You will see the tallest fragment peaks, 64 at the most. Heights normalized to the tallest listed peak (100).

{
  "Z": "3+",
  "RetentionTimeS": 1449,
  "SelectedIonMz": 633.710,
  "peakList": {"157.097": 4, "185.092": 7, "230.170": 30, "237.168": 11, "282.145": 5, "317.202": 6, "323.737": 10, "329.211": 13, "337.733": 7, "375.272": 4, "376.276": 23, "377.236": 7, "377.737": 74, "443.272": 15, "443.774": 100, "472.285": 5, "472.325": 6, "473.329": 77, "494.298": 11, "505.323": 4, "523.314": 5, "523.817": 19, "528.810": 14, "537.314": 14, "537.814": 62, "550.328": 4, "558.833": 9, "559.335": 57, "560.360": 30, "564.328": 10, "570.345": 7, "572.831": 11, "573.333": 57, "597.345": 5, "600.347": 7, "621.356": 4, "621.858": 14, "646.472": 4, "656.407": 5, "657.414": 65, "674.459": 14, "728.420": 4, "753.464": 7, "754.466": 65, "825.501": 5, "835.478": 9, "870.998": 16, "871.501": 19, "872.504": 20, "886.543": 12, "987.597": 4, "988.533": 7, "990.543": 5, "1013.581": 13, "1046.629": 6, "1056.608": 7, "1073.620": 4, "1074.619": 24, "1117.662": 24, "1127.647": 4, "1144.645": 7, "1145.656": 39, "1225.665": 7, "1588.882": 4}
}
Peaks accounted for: 376.276 = y1 +K[TMT6plex], 473.329 = y2 +P, 237.168 = y2²⁺, 560.360 = y3 +S, 657.414 = y4 +P, 329.211 = y4²⁺, 754.466 = y5 +P, 377.737 = y5²⁺, 825.501 = y6 +A, 1013.581 = y8 +TS, 1225.665 = y10 +PD, 317.202 = b1 +[TMT6plex]-S, 674.459 = b2 +K[TMT6plex], 337.733 = b2²⁺, 886.543 = b4 +PD, 443.774 = b4²⁺, 987.597 = b5 +T, 494.298 = b5²⁺, 1074.619 = b6 +S, 537.814 = b6²⁺, 1145.656 = b7 +A, 573.333 = b7²⁺, 621.858 = b8²⁺ +P, 1056.608 = b6-H2O, 528.810 = b6-H2O²⁺, 1127.647 = b7-H2O, 564.328 = b7-H2O²⁺, 646.472 = a2, 1046.629 = a6, 1117.662 = a7, 157.097 = internal-PS-CO, 185.092 = internal-PS, 282.145 = internal-PPS, 570.345 = internal-K[TMT6plex]PD, 230.170 = intact tag
ID: [TMT6plex]-SK[TMT6plex]PDTSAPPSPK[TMT6plex]
Match probability: 0.99
Calculated monoisotopic mass: 1898.1082 Da | Intensity explained: 75% | From protein: Calnexin (CANX, A0ABI7ZKC6) | Measured neutral mass: 1898.108 Da | Order taken from the database: P3-D4

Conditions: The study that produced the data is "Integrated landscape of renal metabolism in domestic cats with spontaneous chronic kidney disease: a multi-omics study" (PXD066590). The sample was taken from Felis catus. Conditions of this sample: material: kidney medulla. Digestion was done with trypsin. The spectra were recorded on Orbitrap Fusion Lumos.